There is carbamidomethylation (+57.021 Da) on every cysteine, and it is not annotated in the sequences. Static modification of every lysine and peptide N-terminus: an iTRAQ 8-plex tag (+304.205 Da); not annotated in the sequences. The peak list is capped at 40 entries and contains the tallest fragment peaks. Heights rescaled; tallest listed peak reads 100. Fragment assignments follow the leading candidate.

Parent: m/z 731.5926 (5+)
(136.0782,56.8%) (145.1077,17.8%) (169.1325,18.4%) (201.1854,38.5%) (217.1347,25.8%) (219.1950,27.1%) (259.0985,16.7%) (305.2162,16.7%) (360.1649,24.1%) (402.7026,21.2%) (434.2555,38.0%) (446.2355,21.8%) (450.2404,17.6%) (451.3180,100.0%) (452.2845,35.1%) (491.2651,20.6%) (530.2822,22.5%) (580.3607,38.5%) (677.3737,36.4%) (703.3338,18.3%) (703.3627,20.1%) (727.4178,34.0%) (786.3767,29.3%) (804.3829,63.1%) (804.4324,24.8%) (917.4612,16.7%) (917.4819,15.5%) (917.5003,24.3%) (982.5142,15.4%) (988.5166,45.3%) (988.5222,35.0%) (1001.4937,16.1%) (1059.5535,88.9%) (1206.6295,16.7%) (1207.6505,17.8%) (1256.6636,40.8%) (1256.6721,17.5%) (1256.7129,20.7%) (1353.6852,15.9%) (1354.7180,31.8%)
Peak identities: 451.3180 is y1 +K | 580.3607 is y2 +E | 727.4178 is y3 +F | 1256.6721 is y8 | 677.3737 is y9^2 +P | 434.2555 is b1 +E | 703.3627 is b4 +GPD | 917.4819 is b6 +TI | 988.5222 is b7 +A | 1059.5535 is b8 +A | 1206.6295 is b9 +F | 136.0782 is immonium Y
Suggested sequence: EGPDTIAAFIAEPVMGAGGVIPPPATYFEK (confidence 0.90)
Formula: C155[13C]14H261N37[15N]2O48S; Calculated mass: 3652.9312 Da; Error: -1.3 ppm; Share of listed intensity explained: 41%; Measured neutral mass: 3652.927 Da; Order taken from the database: G2-D4, T5-I6, I10-I21, P23-Y27

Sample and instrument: Sample organism: Arachis hypogaea. Sample details: run type: fraction series; material: shell; extract: high-pH reversed-phase peptide fraction; itraq channels: mixed treatment conditions. Digest: trypsin. The mass spectrometer was TripleTOF 5600.